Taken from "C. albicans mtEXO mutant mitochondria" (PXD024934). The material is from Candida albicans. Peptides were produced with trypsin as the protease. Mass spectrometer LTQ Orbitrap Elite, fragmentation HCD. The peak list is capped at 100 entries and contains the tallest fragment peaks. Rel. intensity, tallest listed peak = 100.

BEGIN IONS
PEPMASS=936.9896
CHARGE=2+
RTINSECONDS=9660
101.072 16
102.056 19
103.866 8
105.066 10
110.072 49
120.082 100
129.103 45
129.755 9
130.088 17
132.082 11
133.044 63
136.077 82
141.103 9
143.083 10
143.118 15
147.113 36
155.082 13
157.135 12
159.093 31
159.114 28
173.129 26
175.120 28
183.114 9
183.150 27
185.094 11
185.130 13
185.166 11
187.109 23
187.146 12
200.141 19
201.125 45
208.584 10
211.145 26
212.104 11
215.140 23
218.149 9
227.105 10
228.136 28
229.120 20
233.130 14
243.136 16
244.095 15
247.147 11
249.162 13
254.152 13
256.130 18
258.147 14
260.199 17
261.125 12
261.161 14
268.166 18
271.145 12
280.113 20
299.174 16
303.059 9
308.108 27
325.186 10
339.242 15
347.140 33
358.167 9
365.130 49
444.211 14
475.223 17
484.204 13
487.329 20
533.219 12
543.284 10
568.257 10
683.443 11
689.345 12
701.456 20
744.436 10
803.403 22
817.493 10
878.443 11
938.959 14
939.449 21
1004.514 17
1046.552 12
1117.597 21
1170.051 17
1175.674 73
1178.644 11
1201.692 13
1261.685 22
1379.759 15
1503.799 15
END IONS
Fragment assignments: 147.113 [y1 +K]; 260.199 [y2 +L]; 487.329 [y4 +NI]; 701.456 [y6 +TL]; 1175.674 [y10]; 1379.759 [y12 +GF]; 187.109 [b2 +SV]; 347.140 [b3 +C(cam)]; 129.103 [y1-H2O]; 130.088 [y1-NH3]; 683.443 [y6-H2O]; 533.219 [b5-H2O]; 159.114 [a2]; 365.130 [int. C(cam)FG]; 444.211 [int. DTLN]; 475.223 [int. PYVD]; 120.082 [imm F]; 133.044 [imm C(cam)]; 136.077 [imm Y]
Proposed peptide: SVC(cam)FGFPYVDTLNILK
ID confidence: near certain
PTMs: carbamidomethylation on C3
Formula: C88H133N19O24S
Theoretical neutral mass: 1871.9492 Da
Precursor error: +8.3 ppm
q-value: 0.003
Species: Candida albicans
Observed mass: 1871.965 Da
Order not fixed by the main ion series: S1-V2, G5-F6, P7-D10, T11-L12, N13-I14